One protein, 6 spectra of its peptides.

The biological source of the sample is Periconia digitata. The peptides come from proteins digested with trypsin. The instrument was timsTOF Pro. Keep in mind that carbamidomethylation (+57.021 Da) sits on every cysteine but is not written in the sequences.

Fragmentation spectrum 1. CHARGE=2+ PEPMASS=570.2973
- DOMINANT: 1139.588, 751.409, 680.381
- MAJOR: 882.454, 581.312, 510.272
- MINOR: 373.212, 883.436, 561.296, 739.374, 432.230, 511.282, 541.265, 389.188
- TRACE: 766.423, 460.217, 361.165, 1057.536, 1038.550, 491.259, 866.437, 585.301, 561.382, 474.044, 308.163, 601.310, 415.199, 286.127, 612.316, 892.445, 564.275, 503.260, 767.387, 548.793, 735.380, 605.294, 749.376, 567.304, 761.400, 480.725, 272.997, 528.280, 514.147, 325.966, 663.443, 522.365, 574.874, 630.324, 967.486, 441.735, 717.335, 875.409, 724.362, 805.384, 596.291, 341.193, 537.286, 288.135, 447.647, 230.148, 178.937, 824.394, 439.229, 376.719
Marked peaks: 230.148 is a3, 288.135 is int(GVM), 373.212 is y3, 389.188 is b4, 441.735 is y8^2, 460.217 is b5, 491.259 is y9^2, 510.272 is y4, 561.296 is precursor-18^2, 564.275 is y5-17, 581.312 is y5, 612.316 is b7-18, 630.324 is b7, 680.381 is y6, 749.376 is b8-18, 751.409 is y7, 767.387 is b8, 882.454 is y8, 1038.550 is y10, 1139.588 is precursor
Suggested sequence: TGVMAVAHPTR
Posterior probability: 99%

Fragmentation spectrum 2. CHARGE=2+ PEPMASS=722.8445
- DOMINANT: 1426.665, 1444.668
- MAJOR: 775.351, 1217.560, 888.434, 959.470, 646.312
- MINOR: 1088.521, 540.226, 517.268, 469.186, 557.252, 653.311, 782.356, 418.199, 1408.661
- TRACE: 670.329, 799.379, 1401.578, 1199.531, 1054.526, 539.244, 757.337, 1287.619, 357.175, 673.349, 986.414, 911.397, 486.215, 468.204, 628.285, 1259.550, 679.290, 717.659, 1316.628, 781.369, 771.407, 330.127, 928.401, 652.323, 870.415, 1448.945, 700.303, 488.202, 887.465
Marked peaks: 330.127 is int(EEA), 357.175 is b3, 418.199 is y3, 468.204 is b4-18, 469.186 is b4-17, 486.215 is b4, 517.268 is y4, 539.244 is b5-18, 540.226 is b5-17, 557.252 is b5, 646.312 is y5, 652.323 is b6-18, 653.311 is b6-17, 670.329 is b6, 757.337 is y6-18, 775.351 is y6, 781.369 is b7-18, 782.356 is b7-17, 799.379 is b7, 870.415 is y7-18, 888.434 is y7, 911.397 is b8-17, 928.401 is b8, 959.470 is y8, 1088.521 is y9, 1199.531 is y10-18, 1217.560 is y10, 1316.628 is y11
Suggested sequence: QVEEALEEVENR
Posterior probability: 99%

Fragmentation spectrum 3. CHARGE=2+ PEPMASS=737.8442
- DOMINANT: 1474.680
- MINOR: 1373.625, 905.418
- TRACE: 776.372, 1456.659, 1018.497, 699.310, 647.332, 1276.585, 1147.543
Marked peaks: 647.332 is y5, 699.310 is b6, 776.372 is y6, 905.418 is y7, 1018.497 is y8, 1147.543 is y9, 1276.585 is y10, 1373.625 is y11, 1474.680 is precursor
Suggested sequence: TPEELEEEEITR
Posterior probability: 99%

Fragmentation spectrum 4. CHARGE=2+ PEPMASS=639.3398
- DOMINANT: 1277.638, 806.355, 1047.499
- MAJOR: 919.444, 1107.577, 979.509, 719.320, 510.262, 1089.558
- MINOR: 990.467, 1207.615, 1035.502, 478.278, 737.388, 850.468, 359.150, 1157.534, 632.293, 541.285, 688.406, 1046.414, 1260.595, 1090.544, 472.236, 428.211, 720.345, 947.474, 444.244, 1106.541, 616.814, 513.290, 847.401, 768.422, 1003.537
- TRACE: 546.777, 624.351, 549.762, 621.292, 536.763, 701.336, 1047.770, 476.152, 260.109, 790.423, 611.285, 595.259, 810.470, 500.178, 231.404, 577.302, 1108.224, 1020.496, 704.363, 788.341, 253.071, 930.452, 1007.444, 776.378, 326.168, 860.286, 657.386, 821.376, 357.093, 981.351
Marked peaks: 428.211 is b4, 510.262 is y4, 541.285 is b5, 737.388 is y6, 768.422 is b7, 850.468 is y7, 979.509 is y8, 1089.558 is y9-18, 1090.544 is y9-17, 1107.577 is y9
Suggested sequence: AVQEINLPHEK
Posterior probability: 99%

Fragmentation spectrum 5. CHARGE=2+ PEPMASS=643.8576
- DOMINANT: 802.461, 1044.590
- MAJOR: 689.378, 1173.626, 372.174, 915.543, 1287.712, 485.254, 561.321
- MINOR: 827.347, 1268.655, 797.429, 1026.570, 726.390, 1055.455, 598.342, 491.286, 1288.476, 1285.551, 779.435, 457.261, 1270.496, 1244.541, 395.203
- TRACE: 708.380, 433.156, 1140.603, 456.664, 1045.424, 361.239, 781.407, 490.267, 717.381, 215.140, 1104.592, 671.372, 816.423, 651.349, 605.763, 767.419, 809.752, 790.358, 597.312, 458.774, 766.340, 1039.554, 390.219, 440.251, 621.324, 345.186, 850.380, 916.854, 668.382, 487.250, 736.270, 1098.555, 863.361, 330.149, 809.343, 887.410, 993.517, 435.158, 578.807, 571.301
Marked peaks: 215.140 is a2, 345.186 is y6^2, 361.239 is y3, 372.174 is b3, 457.261 is a4, 485.254 is b4, 561.321 is y5, 578.807 is y10-17^2, 598.342 is b5, 671.372 is y6-18, 689.378 is y6, 708.380 is b6-18, 726.390 is b6, 779.435 is b7-18, 797.429 is b7, 802.461 is y7, 915.543 is y8, 1026.570 is y9-18, 1039.554 is b9, 1044.590 is y9, 1140.603 is b10, 1173.626 is y10
Suggested sequence: IEEIIQAELTK
Posterior probability: 99%

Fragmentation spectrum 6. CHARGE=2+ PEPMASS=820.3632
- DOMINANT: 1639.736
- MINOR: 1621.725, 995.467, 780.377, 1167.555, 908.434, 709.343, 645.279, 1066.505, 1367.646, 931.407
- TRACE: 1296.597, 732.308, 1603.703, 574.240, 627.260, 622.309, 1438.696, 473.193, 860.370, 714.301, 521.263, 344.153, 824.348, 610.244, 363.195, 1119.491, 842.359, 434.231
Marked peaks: 344.153 is b4, 363.195 is y3, 434.231 is y4, 473.193 is b5, 521.263 is y5, 574.240 is b6, 622.309 is y6, 627.260 is b7-18, 645.279 is b7, 709.343 is y7, 714.301 is b8-18, 732.308 is b8, 780.377 is y8, 842.359 is b9-18, 860.370 is b9, 908.434 is y9, 931.407 is b10, 995.467 is y10, 1066.505 is y11, 1119.491 is b12, 1167.555 is y12, 1296.597 is y13, 1367.646 is y14, 1639.736 is precursor
Suggested sequence: SNAAETASQASTSASTR
Posterior probability: 90%

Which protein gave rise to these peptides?
EDC4-like protein pdc1 beta-propeller domain-containing protein (PDIGIT_LOCUS6962, A0A9W4UDB8).

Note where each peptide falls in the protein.
QVEEALEEVENR (336-347), AVQEINLPHEK (748-758), TGVMAVAHPTR (772-782), SNAAETASQASTSASTR (994-1010), IEEIIQAELTK (1068-1078), TPEELEEEEITR (1304-1315).

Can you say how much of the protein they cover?
Out of 1451 residues, 74; that is 5%.